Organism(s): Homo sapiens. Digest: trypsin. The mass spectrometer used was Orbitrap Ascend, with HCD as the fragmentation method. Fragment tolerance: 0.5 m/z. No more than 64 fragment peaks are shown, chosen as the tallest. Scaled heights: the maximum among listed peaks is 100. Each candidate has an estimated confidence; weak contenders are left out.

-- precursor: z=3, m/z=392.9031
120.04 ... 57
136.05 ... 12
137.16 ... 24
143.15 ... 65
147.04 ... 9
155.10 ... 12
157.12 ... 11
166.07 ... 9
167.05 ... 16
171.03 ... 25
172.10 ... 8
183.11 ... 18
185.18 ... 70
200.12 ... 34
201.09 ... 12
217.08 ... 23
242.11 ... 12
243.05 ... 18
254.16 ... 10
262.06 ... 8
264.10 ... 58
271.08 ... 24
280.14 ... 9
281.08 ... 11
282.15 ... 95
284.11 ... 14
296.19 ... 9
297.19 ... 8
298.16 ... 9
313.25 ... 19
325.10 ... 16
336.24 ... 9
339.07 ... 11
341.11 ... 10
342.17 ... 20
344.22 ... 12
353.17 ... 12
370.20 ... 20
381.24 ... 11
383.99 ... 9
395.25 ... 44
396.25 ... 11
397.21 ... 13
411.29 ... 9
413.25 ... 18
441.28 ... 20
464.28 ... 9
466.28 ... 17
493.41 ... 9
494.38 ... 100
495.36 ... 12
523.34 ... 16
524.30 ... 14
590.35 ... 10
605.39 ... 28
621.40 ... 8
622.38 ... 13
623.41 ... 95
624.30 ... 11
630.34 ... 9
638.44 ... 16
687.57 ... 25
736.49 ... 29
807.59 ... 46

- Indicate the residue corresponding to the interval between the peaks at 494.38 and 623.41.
  A gap of 129.03 fits glutamate (E), residue mass 129.04.

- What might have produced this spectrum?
  AVAQALEVIPR[Label:13C(6)15N(4)] [0.99]

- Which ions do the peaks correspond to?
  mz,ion
185.18,y1
282.15,y2
395.25,y3
494.38,y4
623.41,y5
736.49,y6
807.59,y7
242.11,b3
370.20,b4
441.28,b5
264.10,y2-H2O
353.17,b4-NH3
143.15,a2
396.25,y3 isotope
495.36,y4 isotope
624.30,y5 isotope

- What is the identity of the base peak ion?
  m/z: 494.38 | Ion: y4 | Description: the last 4 residues (VIPR), charge 1+